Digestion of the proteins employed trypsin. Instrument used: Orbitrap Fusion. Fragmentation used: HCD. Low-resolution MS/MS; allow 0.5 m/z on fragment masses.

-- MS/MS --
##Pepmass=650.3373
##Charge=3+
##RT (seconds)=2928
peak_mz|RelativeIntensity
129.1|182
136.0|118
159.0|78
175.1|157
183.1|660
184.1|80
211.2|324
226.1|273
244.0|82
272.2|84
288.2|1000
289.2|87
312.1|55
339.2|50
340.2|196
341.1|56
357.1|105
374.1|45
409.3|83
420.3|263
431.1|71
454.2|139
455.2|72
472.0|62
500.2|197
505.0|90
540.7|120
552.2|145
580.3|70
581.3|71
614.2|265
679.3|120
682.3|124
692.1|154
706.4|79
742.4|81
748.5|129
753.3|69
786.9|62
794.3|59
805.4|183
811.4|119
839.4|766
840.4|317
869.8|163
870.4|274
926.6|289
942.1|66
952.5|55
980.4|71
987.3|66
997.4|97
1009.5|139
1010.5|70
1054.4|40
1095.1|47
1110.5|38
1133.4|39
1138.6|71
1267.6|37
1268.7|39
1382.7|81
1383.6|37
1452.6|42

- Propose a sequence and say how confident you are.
    PLENLDEEGLPKNPDLR - 0.99

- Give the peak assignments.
  175.1 -> y1, 183.1 -> a2, 211.2 -> b2, 288.2 -> y2, 312.1 -> a3, 340.2 -> b3, 420.3 -> y7^2, 454.2 -> b4, 500.2 -> y4, 505.0 -> y9^2, 580.3 -> y15^3, 614.2 -> y5, 682.3 -> b6, 692.1 -> y12^2, 742.4 -> y6, 748.5 -> y13^2, 794.3 -> b7-NH3, 805.4 -> y14^2, 811.4 -> b7, 839.4 -> y7, 840.4 -> y7 13C, 870.4 -> y15^2, 926.6 -> y16^2, 952.5 -> y8, 980.4 -> b9-NH3, 997.4 -> b9, 1009.5 -> y9, 1010.5 -> y9 13C, 1110.5 -> b10, 1138.6 -> y10, 1267.6 -> y11, 1382.7 -> y12, 1383.6 -> y12 13C